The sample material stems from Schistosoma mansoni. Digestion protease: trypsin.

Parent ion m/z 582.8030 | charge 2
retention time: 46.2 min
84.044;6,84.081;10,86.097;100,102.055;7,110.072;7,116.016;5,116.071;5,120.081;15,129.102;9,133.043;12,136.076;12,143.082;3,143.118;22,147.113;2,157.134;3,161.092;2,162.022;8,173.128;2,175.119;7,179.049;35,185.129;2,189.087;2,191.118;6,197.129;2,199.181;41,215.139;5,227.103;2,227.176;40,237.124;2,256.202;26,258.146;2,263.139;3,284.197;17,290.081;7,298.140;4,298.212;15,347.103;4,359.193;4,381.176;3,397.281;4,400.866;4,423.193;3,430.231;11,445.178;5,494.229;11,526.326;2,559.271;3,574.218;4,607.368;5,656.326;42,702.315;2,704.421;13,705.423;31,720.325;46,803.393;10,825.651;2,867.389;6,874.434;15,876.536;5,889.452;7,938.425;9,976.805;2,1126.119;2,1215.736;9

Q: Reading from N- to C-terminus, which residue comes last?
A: Lysine (K).

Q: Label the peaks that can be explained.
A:
y(1) 147.113
y(3) 423.193
y(4) 494.229
y(6) 720.325
y(7) 867.389
y(8) 938.425
b(2) 227.176
b(3) 298.212
b(8) 889.452
y(1)-H2O 129.102
y(2)-H2O 258.146
y(3)-CH4SO 359.193
y(4)-CH4SO 430.231
y(5)-CH4SO 559.271
y(6)-CH4SO 656.326
y(6)-H2O 702.315
y(7)-CH4SO 803.393
y(8)-CH4SO 874.434
a(2) 199.181
int. LA-CO 157.134
int. LA 185.129
int. PE 227.103
int. PEA 298.140
int. PEAM(+15.99) 445.178
int. PEAM(+15.99)E 574.218
Imm-E-H2O 84.044
Imm-K-NH3 84.081
Imm-L/I 86.097
Imm-E 102.055
Imm-F 120.081

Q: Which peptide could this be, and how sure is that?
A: LLAFPEAM(+15.99)EK (prob. 99%)

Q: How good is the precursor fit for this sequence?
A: Expected m/z 582.8021; deviation +1.5 ppm.